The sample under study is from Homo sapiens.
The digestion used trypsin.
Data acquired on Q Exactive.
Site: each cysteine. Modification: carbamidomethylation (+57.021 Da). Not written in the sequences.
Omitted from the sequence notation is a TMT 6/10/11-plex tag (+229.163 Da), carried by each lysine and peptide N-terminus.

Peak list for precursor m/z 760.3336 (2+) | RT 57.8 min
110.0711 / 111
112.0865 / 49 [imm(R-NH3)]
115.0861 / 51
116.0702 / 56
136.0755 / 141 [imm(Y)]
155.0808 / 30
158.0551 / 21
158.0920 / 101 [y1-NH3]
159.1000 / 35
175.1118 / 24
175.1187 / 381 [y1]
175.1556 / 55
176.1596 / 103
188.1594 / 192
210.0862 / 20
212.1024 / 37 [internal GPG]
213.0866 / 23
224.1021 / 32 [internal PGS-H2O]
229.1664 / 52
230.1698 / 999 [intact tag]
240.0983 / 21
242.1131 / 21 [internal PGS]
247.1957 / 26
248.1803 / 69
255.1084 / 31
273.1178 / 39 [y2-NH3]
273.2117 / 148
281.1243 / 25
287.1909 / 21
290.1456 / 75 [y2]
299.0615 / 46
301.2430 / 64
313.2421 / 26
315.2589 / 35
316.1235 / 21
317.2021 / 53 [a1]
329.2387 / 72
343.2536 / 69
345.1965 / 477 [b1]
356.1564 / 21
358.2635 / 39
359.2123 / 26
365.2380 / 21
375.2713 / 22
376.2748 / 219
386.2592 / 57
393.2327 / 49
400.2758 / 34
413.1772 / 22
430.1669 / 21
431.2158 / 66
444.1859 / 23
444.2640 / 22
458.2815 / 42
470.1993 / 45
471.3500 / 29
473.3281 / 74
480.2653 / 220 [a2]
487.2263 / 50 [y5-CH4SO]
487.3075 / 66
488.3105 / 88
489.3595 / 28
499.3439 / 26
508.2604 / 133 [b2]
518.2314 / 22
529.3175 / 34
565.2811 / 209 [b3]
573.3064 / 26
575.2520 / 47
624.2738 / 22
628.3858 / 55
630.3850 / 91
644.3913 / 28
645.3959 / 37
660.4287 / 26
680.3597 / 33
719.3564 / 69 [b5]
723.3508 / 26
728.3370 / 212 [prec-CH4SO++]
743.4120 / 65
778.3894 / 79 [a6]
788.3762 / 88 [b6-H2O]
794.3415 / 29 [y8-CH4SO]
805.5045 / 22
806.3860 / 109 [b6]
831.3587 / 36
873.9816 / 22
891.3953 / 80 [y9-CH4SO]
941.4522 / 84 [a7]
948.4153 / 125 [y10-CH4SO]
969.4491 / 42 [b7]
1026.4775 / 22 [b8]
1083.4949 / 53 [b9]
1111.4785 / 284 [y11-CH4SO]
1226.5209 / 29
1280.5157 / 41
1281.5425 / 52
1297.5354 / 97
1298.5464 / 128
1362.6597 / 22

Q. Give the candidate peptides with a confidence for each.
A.
* DYGPGSYGGM[+15.9949]DR	0.90

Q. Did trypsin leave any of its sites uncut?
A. None were missed.